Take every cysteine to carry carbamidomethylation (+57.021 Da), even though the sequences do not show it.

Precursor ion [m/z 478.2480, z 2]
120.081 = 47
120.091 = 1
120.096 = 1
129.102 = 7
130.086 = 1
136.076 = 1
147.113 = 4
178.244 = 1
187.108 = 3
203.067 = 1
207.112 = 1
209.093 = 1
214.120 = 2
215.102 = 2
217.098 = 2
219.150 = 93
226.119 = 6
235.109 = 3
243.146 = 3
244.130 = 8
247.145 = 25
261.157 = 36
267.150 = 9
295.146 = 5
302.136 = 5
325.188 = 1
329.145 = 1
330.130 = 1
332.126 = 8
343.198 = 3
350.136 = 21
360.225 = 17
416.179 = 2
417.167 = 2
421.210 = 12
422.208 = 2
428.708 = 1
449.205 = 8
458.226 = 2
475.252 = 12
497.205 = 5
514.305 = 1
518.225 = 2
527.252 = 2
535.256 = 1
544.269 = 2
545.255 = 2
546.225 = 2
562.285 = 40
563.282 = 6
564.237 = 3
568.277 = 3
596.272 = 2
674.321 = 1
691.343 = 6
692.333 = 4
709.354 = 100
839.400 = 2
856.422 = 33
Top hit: VFFSDVNK, probability 99%
Monoisotopic mass: 954.4811 Da
Bonds covered: 7 of 7
Residues the ladder does not order: none
Fragment matches:
- y1, 147.113
- y2, 261.157
- y3, 360.225
- y4, 475.252
- y5, 562.285
- y6, 709.354
- y7, 856.422
- b2, 247.145
- b5, 596.272
- y1-H2O, 129.102
- y1-NH3, 130.086
- y2-H2O, 243.146
- y2-NH3, 244.130
- y3-NH3, 343.198
- y4-NH3, 458.226
- y5-H2O, 544.269
- y5-NH3, 545.255
- y6-H2O, 691.343
- y6-NH3, 692.333
- y7-NH3, 839.400
- a2, 219.150
- a5, 568.277
- internal-DV-CO, 187.108
- internal-SD, 203.067
- internal-FS-CO, 207.112
- internal-VN, 214.120
- internal-DV, 215.102
- internal-FS-H2O, 217.098
- internal-FS, 235.109
- internal-FF-CO, 267.150
- internal-FF, 295.146
- internal-SDV, 302.136
- internal-DVN, 329.145
- internal-FSD-H2O, 332.126
- internal-FSD, 350.136
- internal-SDVN, 416.179
- internal-FSDV, 449.205
- internal-FFSD, 497.205
- F immonium, 120.081

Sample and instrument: Taxon: Caenorhabditis elegans. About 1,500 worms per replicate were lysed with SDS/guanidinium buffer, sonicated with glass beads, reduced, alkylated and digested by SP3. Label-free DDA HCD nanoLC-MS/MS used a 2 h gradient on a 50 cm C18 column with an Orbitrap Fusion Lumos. Experimental condition: material: whole body; genotype: wild type; treatment: Escherichia coli OP50 (control); time: 12 h post L4 (young adult); medium: peptone-free medium plates. For digestion, trypsin was used. MS/MS on Orbitrap Fusion Lumos, fragmentation by HCD.